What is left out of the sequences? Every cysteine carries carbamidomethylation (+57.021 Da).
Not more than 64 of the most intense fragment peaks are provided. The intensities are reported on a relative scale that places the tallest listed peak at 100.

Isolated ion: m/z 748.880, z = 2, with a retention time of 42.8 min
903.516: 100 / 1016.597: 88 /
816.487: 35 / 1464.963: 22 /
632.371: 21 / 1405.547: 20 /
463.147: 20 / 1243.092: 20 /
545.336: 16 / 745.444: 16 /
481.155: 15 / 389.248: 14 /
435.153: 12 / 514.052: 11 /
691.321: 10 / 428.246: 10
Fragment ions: 545.336 -> y5, 632.371 -> y6, 745.444 -> y7, 816.487 -> y8, 903.516 -> y9, 1016.597 -> y10, 481.155 -> b4, 463.147 -> b4-H2O
Assignment: DDSYLSALSGVLEK [90%]
Molecular formula: C65H105N15O25
Calculated monoisotopic mass: 1495.7406 Da
Intensity explained: 72%
Order not fixed by the main ion series: D1-Y4, G10-K14

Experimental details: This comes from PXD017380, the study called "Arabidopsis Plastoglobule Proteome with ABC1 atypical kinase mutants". The biological source of the sample is Arabidopsis thaliana. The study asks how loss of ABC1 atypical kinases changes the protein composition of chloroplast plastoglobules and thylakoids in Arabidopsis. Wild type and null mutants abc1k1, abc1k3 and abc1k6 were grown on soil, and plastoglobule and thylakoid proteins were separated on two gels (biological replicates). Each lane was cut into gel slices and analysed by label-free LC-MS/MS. Recorded for this sample: strain: Col-0; time: 2.5 weeks growth; medium: soil, 16 hour photoperiod. enzyme=trypsin. Instrument = Q Exactive.